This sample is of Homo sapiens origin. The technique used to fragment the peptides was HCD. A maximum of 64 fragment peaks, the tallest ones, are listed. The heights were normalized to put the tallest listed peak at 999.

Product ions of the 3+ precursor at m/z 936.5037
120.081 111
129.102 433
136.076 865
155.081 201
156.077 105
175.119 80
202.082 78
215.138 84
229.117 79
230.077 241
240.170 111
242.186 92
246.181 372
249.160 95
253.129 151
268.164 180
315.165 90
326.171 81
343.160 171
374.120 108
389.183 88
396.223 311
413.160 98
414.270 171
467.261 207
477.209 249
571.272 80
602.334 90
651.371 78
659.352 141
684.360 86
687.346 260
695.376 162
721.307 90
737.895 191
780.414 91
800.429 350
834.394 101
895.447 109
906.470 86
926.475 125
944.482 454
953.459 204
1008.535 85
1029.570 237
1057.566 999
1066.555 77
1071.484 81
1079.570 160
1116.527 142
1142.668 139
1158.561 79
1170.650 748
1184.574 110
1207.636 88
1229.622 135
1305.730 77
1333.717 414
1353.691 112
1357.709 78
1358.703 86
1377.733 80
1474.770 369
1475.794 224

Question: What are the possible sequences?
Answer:
#1 (pyro)-QVEHPLLSGLLYPGLQALDEEYLKV | near certain, 99%

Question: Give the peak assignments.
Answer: 136.076 immonium Y | 155.081 PG internal | 229.117 VE internal | 242.186 LK internal | 246.181 y2+ | 268.164 PGL internal | 374.120 DEE internal | 396.223 PGLQ internal | 467.261 PGLQA internal | 477.209 b4+ | 651.371 y5+ | 659.352 a6+ | 687.346 b6+ | 737.895 y13++ | 780.414 y6+ | 800.429 b7+ | 895.447 y7+ | 926.475 b9-H2O+ | 944.482 b9+ | 1008.535 y8+ | 1029.570 a10+ | 1057.566 b10+ | 1079.570 y9+ | 1170.650 b11+ | 1207.636 y10+ | 1333.717 b12+ | 1377.733 y12+ | 1474.770 y13+

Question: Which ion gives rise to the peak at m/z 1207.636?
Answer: mz=1207.636; ion=y10+; description=the last 10 residues (QALDEEYLKV), charge 1+

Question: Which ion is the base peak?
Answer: Peak at m/z 1057.566, assigned b10+: the first 10 residues (QVEHPLLSGL), charge 1+.

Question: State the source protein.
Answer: Tyrosine--tRNA ligase, cytoplasmic (YARS1, P54577), residues 155 to 179.

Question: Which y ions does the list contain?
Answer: y2, y5, y6, y7, y8, y9, y10, y12 and y13.